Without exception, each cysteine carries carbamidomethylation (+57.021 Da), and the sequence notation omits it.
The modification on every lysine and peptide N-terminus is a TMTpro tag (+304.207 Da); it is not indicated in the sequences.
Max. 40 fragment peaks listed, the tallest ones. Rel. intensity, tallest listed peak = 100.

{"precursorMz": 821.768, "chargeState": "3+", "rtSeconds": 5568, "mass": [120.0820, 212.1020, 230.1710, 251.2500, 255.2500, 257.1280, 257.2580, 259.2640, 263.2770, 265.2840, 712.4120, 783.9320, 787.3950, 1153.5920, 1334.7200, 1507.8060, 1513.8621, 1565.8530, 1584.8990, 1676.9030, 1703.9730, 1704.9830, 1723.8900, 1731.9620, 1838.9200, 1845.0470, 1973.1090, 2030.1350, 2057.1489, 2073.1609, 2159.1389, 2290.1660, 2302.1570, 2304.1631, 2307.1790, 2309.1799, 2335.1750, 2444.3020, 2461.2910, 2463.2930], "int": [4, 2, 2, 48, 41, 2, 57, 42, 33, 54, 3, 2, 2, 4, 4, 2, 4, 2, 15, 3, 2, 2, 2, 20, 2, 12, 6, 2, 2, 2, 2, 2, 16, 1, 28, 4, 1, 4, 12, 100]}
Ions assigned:
mz,ion
120.08,Imm-F
712.41,y4
787.40,b4
1334.72,b6
1676.90,y10
1838.92,b11
2463.29,precursor
Likeliest peptide: GFYDKDSSGWSSSK
P(correct): 90%
Could also be: none
Modified residues: only the fixed ones; Share of listed intensity explained: 21%; Backbone bonds with an ion: 4 of 13; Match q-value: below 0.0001; Neutral mass: 2462.282 Da; Order not shown by the fragments: G1-D4, K5-D6, S7-W10, S12-K14

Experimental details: Sample origin: Cricetulus griseus. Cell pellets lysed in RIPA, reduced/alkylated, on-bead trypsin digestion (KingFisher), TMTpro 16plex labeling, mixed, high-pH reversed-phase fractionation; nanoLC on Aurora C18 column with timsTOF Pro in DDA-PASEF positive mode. The protease used was trypsin. Analysis was carried out on timsTOF Pro.